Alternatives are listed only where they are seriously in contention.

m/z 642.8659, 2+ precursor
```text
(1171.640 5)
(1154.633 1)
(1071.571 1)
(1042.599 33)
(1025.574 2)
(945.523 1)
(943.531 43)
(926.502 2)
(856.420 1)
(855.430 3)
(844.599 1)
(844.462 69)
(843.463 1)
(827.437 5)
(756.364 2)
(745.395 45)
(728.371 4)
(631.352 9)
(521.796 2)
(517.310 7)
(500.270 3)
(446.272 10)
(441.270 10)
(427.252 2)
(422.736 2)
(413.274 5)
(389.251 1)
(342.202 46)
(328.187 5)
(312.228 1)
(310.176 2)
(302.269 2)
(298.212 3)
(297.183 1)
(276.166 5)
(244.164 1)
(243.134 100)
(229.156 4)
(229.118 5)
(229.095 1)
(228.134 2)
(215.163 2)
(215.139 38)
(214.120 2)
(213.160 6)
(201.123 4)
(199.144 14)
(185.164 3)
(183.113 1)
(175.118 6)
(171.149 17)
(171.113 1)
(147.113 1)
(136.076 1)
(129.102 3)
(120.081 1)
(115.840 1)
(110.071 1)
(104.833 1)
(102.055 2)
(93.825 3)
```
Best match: IEVVVNNAGITR
Probability: 99%
Monoisotopic mass: 1283.7197 Da; Share of listed intensity explained: 91%; Bonds covered: 11 of 11; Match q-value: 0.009; Neutral mass: 1283.717 Da; Residues the ladder does not order: none
Fragment ions:
```text
(1171.640 5) y11
(1154.633 1) n/a
(1071.571 1) n/a
(1042.599 33) y10
(1025.574 2) y10-NH3
(945.523 1) n/a
(943.531 43) y9
(926.502 2) y9-NH3
(856.420 1) n/a
(855.430 3) n/a
(844.599 1) n/a
(844.462 69) y8
(843.463 1) n/a
(827.437 5) y8-NH3
(756.364 2) n/a
(745.395 45) y7
(728.371 4) y7-NH3
(631.352 9) y6
(521.796 2) n/a
(517.310 7) y5
(500.270 3) n/a
(446.272 10) y4
(441.270 10) b4
(427.252 2) internal EVVV
(422.736 2) y8++
(413.274 5) a4
(389.251 1) y3
(342.202 46) b3
(328.187 5) internal EVV
(312.228 1) n/a
(310.176 2) internal EVV-H2O
(302.269 2) n/a
(298.212 3) internal VVV
(297.183 1) n/a
(276.166 5) y2
(244.164 1) n/a
(243.134 100) b2
(229.156 4) n/a
(229.118 5) internal EV
(229.095 1) internal NN
(228.134 2) n/a
(215.163 2) n/a
(215.139 38) a2
(214.120 2) internal VN
(213.160 6) n/a
(201.123 4) internal EV-CO
(199.144 14) internal VV
(185.164 3) n/a
(183.113 1) n/a
(175.118 6) y1
(171.149 17) internal VV-CO
(171.113 1) internal GI
(147.113 1) n/a
(136.076 1) n/a
(129.102 3) n/a
(120.081 1) n/a
(115.840 1) n/a
(110.071 1) n/a
(104.833 1) n/a
(102.055 2) E immonium
(93.825 3) n/a
```

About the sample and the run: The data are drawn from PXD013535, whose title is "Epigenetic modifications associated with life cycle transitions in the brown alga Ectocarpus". The origin of the sample is Ectocarpus siliculosus. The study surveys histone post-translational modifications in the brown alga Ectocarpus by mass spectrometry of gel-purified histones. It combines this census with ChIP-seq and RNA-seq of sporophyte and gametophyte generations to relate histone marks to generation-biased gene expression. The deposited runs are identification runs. Sample conditions: strain: Ec32; material: histones from isolated nuclei; extract: acid-extracted histones, SDS-PAGE gel band, protease digest. Proteins were subjected to digestion with trypsin. Instrument = Q Exactive HF-X; fragmentation = HCD.